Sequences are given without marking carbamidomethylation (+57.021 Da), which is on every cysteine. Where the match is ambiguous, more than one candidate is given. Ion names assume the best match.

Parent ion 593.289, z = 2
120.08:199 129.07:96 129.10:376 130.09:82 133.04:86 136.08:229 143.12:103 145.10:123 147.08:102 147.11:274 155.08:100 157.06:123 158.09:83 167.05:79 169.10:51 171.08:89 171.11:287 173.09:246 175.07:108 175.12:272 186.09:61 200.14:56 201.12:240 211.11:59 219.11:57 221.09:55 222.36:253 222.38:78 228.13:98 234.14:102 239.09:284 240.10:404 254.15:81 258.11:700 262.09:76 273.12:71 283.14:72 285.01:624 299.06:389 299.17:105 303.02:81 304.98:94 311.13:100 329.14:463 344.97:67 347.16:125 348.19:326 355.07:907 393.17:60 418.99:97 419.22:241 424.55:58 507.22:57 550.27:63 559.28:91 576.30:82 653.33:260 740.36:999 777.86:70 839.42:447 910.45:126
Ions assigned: 147.11 [y1], 234.14 [y2], 348.19 [y3], 419.22 [y4], 653.33 [y6], 740.36 [y7], 839.42 [y8], 910.45 [y9], 175.07 [b2], 347.16 [b4], 129.10 [y1-H2O], 130.09 [y1-NH3], 157.06 [b2-H2O], 258.11 [b3-H2O], 329.14 [b4-H2O], 147.08 [a2], 273.12 [int. ANS], 393.17 [int. SSFA], 120.08 [Imm-F]
Peptide call: SSTAVSSFANSK, probability 0.99
Calculated monoisotopic mass: 1184.5673 Da | Bonds covered: 9 of 11 | Precursor neutral mass: 1184.563 Da

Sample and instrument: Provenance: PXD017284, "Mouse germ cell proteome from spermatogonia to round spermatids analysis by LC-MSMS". The sample material stems from Mus musculus. Sample details: material: male germ cells; fraction: fraction 3. Enzymatic digestion was performed using trypsin. Acquisition details: instrument Q Exactive HF, fragmentation HCD.